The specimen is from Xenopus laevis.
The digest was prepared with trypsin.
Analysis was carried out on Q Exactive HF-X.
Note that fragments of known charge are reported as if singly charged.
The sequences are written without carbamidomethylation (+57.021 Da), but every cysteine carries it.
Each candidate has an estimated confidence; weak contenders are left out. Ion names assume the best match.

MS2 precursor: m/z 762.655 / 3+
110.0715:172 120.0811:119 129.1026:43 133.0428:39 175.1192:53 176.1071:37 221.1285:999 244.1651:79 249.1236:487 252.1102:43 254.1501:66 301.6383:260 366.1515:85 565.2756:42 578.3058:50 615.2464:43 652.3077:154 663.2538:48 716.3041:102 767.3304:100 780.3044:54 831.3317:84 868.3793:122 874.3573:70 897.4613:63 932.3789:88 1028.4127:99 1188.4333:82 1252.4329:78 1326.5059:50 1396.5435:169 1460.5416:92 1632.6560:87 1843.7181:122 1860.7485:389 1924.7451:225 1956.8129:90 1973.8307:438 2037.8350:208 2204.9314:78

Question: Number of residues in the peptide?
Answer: 19 amino acid residues.

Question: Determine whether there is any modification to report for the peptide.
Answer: Yes; oxidation on M18.

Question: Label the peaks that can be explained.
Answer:
m/z 221.1285: a2
m/z 249.1236: b2
m/z 1973.8307: y17-CH4SO
m/z 1860.7485: y16-CH4SO
m/z 1924.7451: y16
m/z 2037.8350: y17
m/z 110.0715: imm(H)
m/z 1396.5435: y12-CH4SO
m/z 652.3077: y6-CH4SO
m/z 868.3793: y8-CH4SO
m/z 120.0811: imm(F)
m/z 716.3041: y6
m/z 767.3304: y7-CH4SO
m/z 1028.4127: y9-CH4SO
m/z 1460.5416: y12
m/z 932.3789: y8
m/z 1632.6560: y14-CH4SO
m/z 366.1515: internal-NNH
m/z 831.3317: y7
m/z 1252.4329: y10
m/z 897.4613: b8
m/z 780.3044: y13 2+
m/z 175.1192: y1
m/z 252.1102: internal-NH
m/z 565.2756: y5-CH4SO
m/z 133.0428: imm(C(cam))

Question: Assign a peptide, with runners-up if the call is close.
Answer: TFINNHVAHCCTDSYSGM(ox)R
Confidence: 99%
Competing matches: none

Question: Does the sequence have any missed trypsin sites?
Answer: Zero.

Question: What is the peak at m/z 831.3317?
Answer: The signal at m/z 831.3317 corresponds to y7, namely the last 7 residues (DSYSGMR), charge 1+.

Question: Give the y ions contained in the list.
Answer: y1, y6, y7, y8, y10, y12, y13, y16 and y17.

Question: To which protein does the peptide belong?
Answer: Albumin A (alb-a, P08759), residues 489 to 507 (not unique: other genes encoding it, 3).